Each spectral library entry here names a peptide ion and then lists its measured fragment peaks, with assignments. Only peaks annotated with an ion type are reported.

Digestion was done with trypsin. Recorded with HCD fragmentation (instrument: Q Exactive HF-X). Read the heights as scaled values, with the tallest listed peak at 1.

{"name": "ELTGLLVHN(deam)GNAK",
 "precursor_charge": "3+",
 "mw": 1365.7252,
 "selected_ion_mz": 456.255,
 "peaks": [[102.0566,0.06,"a1"],[110.0730,0.11,"immonium H"],[129.1040,0.21,"y1-H2O"],[130.0882,0.09,"y1-NH3"],[147.1146,0.19,"y1"],[200.1419,1.00,"y2-H2O"],[201.1259,0.16,"y2-NH3"],[215.1418,0.40,"a2"],[225.1262,0.09,"b2-H2O"],[243.1364,0.06,"b2"],[272.1639,0.17,"int(LTG)"],[284.2005,0.19,"int(GLL)"],[321.1577,0.28,"y6++"],[326.1751,0.09,"b3-H2O"],[370.6917,0.13,"y7++"],[385.2501,0.07,"int(LTGL)"],[389.2195,0.11,"y4"],[427.2360,0.26,"y8++"],[483.7769,0.12,"y9++"],[504.2466,0.28,"y5"],[512.2892,0.35,"y10++"],[562.8140,0.17,"y11++"],[641.3083,0.39,"y6"],[740.3763,0.18,"y7"],[853.4628,0.08,"y8"]]}
Certainty: very high

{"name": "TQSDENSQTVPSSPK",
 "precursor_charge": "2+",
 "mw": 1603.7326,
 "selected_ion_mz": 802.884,
 "peaks": [[129.1033,0.04,"y1-H2O"],[212.1061,0.03,"b2-H2O"],[213.0878,0.03,"b2-NH3"],[230.1167,0.33,"b2"],[244.1696,0.14,"y2"],[317.1488,0.04,"b3"],[331.2017,0.05,"y3"],[432.1828,0.03,"b4"],[497.2781,0.03,"y5-H2O"],[515.2892,1.00,"y5"],[561.2197,0.03,"b5"],[614.3622,0.05,"y6"],[715.4041,0.09,"y7"],[793.8699,0.05,"p-H2O++"],[843.4691,0.05,"y8"],[930.4958,0.08,"y9"],[1044.5526,0.11,"y10"],[1173.5959,0.05,"y11"],[1288.6166,0.07,"y12"],[1358.6320,0.03,"y13-NH3"],[1375.6427,0.21,"y13"]]}
Certainty: very high